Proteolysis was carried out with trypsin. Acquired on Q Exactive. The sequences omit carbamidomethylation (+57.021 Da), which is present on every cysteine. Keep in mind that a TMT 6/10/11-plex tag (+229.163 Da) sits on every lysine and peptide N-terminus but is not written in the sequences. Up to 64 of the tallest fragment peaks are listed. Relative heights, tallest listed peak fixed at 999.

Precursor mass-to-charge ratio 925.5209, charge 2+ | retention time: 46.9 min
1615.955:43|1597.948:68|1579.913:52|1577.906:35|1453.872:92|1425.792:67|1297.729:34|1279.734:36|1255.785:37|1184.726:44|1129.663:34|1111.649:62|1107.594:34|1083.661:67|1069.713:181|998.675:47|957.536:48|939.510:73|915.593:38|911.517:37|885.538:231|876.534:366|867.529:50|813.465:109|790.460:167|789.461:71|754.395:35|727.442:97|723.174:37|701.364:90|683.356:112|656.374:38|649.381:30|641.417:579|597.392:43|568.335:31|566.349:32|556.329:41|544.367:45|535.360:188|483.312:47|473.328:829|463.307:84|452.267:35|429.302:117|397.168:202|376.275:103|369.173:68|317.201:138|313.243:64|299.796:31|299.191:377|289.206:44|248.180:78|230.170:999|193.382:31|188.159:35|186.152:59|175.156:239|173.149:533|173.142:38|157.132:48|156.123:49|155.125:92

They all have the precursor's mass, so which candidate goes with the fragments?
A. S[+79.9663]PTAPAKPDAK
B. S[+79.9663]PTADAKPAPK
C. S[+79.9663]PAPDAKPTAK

Option B, S[+79.9663]PTADAKPAPK. Series b and y, matched ions: 6 for A, 11 for B and 4 for C.

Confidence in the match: 99%
Annotation:
whole tag 230.170
a1 369.173
y1 376.275
b1 397.168
internal-AK 429.302
y2 473.328
y6++ 535.360
y3 544.367
b7-H3PO4++ 556.329
internal-AKPA 597.392
y4 641.417
b5-H3PO4 683.356
y10++ 727.442
b6-H3PO4 754.395
internal-PTADAK 813.465
precursor-H3PO4++ 876.534
y5 998.675
y6 1069.713
b7-H3PO4 1111.649
y8 1255.785
b9-H3PO4 1279.734
y10 1453.872